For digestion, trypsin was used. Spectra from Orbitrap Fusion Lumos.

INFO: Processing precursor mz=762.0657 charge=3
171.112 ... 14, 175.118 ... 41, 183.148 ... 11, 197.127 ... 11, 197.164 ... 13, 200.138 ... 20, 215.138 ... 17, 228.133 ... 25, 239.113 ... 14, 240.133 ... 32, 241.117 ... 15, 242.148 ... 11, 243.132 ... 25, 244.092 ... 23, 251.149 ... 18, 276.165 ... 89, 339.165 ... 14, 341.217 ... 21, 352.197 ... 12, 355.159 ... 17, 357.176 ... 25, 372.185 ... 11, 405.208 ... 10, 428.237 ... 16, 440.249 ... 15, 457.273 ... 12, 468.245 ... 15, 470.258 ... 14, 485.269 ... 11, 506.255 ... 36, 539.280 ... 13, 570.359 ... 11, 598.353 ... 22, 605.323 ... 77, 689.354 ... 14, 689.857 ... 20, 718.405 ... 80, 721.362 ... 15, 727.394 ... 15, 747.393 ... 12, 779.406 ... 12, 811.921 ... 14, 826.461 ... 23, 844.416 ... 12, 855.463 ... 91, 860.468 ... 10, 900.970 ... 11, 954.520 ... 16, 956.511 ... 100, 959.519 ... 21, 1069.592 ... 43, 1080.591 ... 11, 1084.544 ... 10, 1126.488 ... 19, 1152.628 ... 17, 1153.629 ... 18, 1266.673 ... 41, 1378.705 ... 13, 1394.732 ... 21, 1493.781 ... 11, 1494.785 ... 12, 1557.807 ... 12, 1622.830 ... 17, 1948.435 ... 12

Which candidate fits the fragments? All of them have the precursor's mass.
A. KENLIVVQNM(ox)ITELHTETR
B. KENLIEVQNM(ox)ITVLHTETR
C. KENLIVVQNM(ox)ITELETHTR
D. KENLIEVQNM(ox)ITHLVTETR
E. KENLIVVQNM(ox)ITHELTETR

Best fit: D
Count the b and y ions that match: 7 for A, 16 for B, 5 for C, 18 for D and 7 for E.

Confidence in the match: confident, 99%
Annotation: 175.118 y1+, 197.127 int(IT-H2O), 200.138 int(NL-CO), 215.138 int(IT), 228.133 int(NL), 239.113 int(TH), 240.133 b2-H2O+, 241.117 b2-NH3+, 243.132 int(IE), 244.092 int(EN), 251.149 int(HL), 276.165 y2+, 339.165 int(ENL-H2O), 341.217 int(NLI), 352.197 int(ITH), 355.159 b3-NH3+, 357.176 int(ENL), 372.185 b3+, 405.208 y3+, 428.237 y7++, 457.273 a4+, 468.245 b4-NH3+, 470.258 int(ENLI), 485.269 b4+, 506.255 y4+, 570.359 a5+, 598.353 b5+, 605.323 y5+, 718.405 y6+, 721.362 y12-NH3++, 727.394 b6+, 779.406 y13++, 826.461 b7+, 855.463 y7+, 954.520 b8+, 956.511 y8+, 1069.592 y9+, 1152.628 y10-CH4SO+, 1153.629 y10-CH4SO+ isotope, 1266.673 y11-CH4SO+, 1394.732 y12-CH4SO+, 1557.807 y13+